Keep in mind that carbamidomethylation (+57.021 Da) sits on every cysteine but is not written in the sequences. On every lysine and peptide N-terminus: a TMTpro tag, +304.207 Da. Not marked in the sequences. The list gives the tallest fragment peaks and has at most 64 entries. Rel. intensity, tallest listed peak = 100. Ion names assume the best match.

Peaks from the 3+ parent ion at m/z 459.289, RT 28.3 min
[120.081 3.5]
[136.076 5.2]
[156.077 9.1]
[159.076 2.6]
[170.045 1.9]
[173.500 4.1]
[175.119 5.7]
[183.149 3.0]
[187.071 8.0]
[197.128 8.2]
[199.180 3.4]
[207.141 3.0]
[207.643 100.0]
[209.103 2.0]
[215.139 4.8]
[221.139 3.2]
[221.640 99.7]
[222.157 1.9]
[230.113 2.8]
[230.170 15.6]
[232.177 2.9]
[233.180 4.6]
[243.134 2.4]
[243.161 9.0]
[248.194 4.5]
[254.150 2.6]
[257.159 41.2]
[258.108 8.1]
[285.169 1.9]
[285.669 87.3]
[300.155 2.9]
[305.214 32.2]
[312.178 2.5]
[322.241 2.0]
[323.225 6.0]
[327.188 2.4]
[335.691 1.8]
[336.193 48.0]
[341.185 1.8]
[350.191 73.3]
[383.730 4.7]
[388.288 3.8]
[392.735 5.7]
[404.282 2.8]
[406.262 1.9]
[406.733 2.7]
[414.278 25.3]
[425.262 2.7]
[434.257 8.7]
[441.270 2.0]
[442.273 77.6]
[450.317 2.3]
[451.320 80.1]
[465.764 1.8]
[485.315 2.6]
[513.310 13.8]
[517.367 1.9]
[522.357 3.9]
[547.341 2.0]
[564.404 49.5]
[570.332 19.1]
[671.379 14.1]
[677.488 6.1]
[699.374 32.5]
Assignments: [(451.320, "y1"), (564.404, "y2"), (677.488, "y3"), (442.273, "b1"), (221.640, "b1++"), (513.310, "b2"), (257.159, "b2++"), (570.332, "b3"), (285.669, "b3++"), (699.374, "b4"), (350.191, "b4++"), (406.733, "b5++"), (341.185, "b4-H2O++"), (414.278, "a1"), (485.315, "a2"), (671.379, "a4"), (159.076, "internal GE-CO"), (187.071, "internal GE"), (215.139, "internal EI-CO"), (243.134, "internal EI"), (258.108, "internal AGE"), (300.155, "internal GEI"), (305.214, "cleaved tag")]
Putative peptide: HAGEILK [99%]
PTMs: only the fixed ones
Elemental formula: C50[13C]14H108N12[15N]4O16
Source protein: SLIT and NTRK-like family, member 2 (Slitrk2, D3ZK41)
Precursor neutral mass: 1374.845 Da
Order not shown by the fragments: none

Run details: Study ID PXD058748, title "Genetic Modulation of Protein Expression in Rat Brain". This sample is of Rattus norvegicus origin. Recorded for this sample: material: whole brain. Digest: trypsin. The peptide ions were fragmented by HCD; the mass spectrometer was Orbitrap Fusion.